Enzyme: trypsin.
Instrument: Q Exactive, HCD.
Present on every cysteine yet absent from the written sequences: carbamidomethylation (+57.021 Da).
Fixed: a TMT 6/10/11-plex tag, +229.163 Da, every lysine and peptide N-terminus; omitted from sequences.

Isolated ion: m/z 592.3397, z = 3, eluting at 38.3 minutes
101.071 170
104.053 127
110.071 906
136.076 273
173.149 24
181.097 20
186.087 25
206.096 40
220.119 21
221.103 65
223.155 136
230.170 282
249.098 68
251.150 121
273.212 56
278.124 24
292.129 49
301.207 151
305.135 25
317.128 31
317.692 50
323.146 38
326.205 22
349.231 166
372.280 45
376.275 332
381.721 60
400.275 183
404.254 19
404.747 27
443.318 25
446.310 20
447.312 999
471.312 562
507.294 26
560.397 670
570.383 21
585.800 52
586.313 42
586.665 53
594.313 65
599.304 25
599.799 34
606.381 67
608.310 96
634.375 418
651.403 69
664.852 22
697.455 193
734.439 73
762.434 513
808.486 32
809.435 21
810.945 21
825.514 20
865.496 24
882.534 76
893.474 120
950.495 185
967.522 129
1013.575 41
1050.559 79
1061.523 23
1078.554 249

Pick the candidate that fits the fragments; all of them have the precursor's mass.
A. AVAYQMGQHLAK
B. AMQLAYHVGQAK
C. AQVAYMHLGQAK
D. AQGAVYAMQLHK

Select A (AVAYQMGQHLAK). Count of matched b and y ions: 19 for A, 4 for B, 9 for C and 2 for D.

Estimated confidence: near certain
Fragment assignments: 101.071: imm(Q); 104.053: imm(M); 110.071: imm(H); 136.076: imm(Y); 186.087: int(GQ); 223.155: int(HL-CO); 230.170: intact tag; 251.150: int(HL); 273.212: a1; 292.129: int(YQ); 301.207: b1; 317.128: int(QMG); 323.146: int(GQH); 349.231: y4 2+; 372.280: a2; 376.275: y1; 400.275: b2; 404.747: y5-NH3 2+; 443.318: a3; 447.312: y2; 471.312: b3; 507.294: y7 2+; 560.397: y3; 586.665: prec-NH3 3+; 599.304: b9-H2O 2+; 599.799: b9-NH3 2+; 606.381: a4; 608.310: b9 2+; 634.375: b4; 664.852: b10 2+; 697.455: y4; 734.439: a5; 762.434: b5; 808.486: y5-NH3; 825.514: y5; 882.534: y6; 893.474: b6; 950.495: b7; 1013.575: y7; 1050.559: a8; 1061.523: b8-NH3; 1078.554: b8